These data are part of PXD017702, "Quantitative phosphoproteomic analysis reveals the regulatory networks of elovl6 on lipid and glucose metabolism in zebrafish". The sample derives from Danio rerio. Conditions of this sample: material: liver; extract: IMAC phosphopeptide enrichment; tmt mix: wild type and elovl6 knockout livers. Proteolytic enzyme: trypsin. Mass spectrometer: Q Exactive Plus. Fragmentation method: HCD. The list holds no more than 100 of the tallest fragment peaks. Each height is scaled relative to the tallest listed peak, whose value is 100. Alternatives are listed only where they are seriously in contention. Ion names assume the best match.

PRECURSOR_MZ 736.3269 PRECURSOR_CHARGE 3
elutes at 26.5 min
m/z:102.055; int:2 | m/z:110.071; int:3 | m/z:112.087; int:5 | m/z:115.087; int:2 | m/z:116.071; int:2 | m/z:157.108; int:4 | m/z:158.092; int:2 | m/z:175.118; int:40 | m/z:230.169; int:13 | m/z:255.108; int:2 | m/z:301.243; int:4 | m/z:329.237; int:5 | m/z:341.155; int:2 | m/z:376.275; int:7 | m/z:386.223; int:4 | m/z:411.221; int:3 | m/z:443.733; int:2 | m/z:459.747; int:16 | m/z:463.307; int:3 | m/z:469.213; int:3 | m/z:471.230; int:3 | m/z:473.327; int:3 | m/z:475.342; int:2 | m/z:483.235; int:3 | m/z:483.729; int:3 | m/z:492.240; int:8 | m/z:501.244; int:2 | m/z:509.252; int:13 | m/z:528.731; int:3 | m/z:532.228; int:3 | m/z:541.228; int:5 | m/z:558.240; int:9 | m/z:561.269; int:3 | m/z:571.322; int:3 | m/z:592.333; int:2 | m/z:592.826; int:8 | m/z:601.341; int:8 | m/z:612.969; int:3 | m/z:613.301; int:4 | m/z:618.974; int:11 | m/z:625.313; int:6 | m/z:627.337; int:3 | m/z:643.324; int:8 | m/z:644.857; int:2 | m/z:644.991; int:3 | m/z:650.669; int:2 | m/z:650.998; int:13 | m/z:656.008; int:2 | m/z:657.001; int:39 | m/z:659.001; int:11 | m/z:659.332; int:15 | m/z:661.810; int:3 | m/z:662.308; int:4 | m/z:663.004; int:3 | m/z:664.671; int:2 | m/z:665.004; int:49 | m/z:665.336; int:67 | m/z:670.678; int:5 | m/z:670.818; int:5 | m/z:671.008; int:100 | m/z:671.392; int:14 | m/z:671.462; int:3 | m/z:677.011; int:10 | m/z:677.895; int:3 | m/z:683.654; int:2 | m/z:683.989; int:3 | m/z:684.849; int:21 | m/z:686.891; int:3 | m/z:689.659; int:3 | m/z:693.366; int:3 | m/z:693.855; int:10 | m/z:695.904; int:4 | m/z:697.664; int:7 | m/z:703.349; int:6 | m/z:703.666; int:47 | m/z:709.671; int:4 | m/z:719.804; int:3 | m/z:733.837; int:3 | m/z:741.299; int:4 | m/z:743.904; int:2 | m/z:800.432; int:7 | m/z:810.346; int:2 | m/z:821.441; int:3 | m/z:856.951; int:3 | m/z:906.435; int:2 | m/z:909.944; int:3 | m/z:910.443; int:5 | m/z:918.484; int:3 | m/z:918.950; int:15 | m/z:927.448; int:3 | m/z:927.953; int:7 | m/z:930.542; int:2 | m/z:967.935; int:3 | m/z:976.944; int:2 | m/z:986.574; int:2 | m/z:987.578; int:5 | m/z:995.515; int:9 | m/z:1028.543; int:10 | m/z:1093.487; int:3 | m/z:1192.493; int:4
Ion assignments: 703.67 [p-H3PO4³⁺]; 175.12 [y1]; 684.85 [b11-H3PO4²⁺]; 671.39 [b5]; 230.17 [tag ion]; 1028.54 [b8]; 592.83 [b9²⁺]; 643.32 [y5-H3PO4]; 800.43 [b6]; 329.24 [b1]; 541.23 [y8-H3PO4²⁺]; 112.09 [immonium R-NH3]; 301.24 [a1]; 157.11 [y1-H2O]; 741.30 [y5]; 733.84 [b11²⁺]; 627.34 [b10-H3PO4²⁺]; 719.80 [y11-H3PO4²⁺]; 967.94 [b15-H3PO4²⁺]; 158.09 [y1-NH3]; 102.06 [immonium E]
Peptide candidates:
1. (tmt)-VGGLDEIDRS(ph)DS(ph)RQDR, 99%
Modifications: a TMT 6/10/11-plex tag on the N-terminus, phosphorylation on S10 and phosphorylation on S12
Elemental formula: C79[13C]4H142N27[15N]O38P2
Matched intensity: 26%
Bond coverage: 7 of 15
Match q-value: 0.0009
Protein: Somatostatin receptor type 2 (sstr2a, E7FDL0)
Order taken from the database: G2-D5, I7-D8, S10-D11, S12-D15